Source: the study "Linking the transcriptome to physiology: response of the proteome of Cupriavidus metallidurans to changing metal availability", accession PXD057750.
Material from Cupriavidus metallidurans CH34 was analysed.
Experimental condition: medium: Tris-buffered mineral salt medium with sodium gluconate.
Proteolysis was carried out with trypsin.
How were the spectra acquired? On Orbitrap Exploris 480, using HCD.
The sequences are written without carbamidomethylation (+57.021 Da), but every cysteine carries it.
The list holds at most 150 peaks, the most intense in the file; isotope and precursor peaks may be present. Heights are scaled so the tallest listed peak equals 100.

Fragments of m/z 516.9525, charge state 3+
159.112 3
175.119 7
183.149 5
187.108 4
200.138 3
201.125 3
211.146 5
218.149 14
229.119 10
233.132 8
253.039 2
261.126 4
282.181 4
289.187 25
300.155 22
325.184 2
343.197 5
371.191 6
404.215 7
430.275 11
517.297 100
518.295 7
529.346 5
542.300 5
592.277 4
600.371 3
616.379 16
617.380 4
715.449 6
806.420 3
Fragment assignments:
m/z 175.119: y1
m/z 233.132: a2
m/z 261.126: b2
m/z 282.181: int(PLA)
m/z 430.275: y4
m/z 529.346: y5
m/z 542.300: b5
m/z 616.379: y6
m/z 617.380: y6 13C
m/z 715.449: y7
Top hit: M(ox)LPLAYEVSVLAAR, 0.99
Modified residues: oxidation on M1
Molecular formula: C70H117N17O20S
Theoretical neutral mass: 1547.8382 Da
Mass error: -1.6 ppm
Share of listed intensity explained: 23%
Backbone bonds with an ion: 7 of 13
Source protein: N5-carboxyaminoimidazole ribonucleotide synthase (purK, Q1LR34)
Location: 213-226
Taxon: Cupriavidus metallidurans
Measured neutral mass: 1547.836 Da
Stretches of unproven order: M1-L2, P3-A5, Y6-E7, L11-A13